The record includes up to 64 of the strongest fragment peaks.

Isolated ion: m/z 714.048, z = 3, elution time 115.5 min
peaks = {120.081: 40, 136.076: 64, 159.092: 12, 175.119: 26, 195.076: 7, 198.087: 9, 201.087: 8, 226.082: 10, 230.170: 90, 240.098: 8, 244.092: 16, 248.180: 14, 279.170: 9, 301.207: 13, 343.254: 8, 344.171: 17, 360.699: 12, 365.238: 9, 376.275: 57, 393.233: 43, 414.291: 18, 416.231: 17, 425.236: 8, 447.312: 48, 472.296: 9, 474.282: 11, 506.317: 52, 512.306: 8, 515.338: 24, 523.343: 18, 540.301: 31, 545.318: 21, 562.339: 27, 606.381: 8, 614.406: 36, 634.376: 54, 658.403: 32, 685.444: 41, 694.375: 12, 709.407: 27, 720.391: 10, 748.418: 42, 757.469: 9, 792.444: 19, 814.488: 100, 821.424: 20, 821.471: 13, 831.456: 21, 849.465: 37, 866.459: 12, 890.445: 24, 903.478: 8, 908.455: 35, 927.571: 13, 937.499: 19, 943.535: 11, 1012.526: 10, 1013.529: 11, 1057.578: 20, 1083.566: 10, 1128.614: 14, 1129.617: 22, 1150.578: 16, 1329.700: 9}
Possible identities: {"(tmt)-YLQNTYANEGVLALWR": "99%"}
Modifications: a TMT 6/10/11-plex tag on the N-terminus
Chemical formula: C96[13C]4H151N24[15N]O27
Intensity explained: 52%
Taxon: Drosophila melanogaster
Residues whose order the peaks leave open: L14-W15
Explained peaks:
136.08 → imm(Y)
159.09 → imm(W)
175.12 → y1
226.08 → int. NE-H2O
230.17 → tag ion
244.09 → int. NE
344.17 → y2-NH3
365.24 → a1
393.23 → b1
474.28 → y3
506.32 → b2
545.32 → y4
606.38 → a3
634.38 → b3
658.40 → y5
748.42 → b4
757.47 → y6
814.49 → y7
821.47 → a5
831.46 → b5-H2O
849.47 → b5
943.54 → y8
1012.53 → b6
1013.53 → b6+i
1057.58 → y9
1083.57 → b7
1128.61 → y10

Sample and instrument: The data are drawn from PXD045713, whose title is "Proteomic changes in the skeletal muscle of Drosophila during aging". The sample material stems from Drosophila melanogaster. Recorded for this sample: run type: fraction series; strain: w1118; material: thorax (skeletal muscle), male; mixed conditions: age 1 week and 8 weeks; fraction: 7. Enzyme used for proteolysis: trypsin. Which instrument and fragmentation? Orbitrap Fusion and HCD.